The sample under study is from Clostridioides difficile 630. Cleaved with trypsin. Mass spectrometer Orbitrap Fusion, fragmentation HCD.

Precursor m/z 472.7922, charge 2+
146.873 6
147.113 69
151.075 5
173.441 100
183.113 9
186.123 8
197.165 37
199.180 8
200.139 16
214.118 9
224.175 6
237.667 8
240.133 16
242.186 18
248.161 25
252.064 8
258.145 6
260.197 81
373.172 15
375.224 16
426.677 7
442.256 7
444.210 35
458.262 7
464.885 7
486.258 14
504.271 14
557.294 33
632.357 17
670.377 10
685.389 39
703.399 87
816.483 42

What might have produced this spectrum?
KIAKEDLK
Assignment confidence: confident

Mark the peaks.
147.113 = y1 | 200.139 = internal AK | 224.175 = b2-18 | 240.133 = internal KE-18 | 242.186 = b2 | 258.145 = internal KE | 260.197 = y2 | 373.172 = internal KED | 375.224 = y3 | 444.210 = internal AKED | 486.258 = y4-18 | 504.271 = y4 | 632.357 = y5 | 685.389 = b6 | 703.399 = y6 | 816.483 = y7

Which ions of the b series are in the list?
b2 and b6.

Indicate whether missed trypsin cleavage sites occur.
The peptide has 2, after K1 and K4.

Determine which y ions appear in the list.
y1, y2, y3, y4, y5, y6 and y7.

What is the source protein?
Threonine--tRNA ligase (thrS, Q189B8), residues 126 to 133.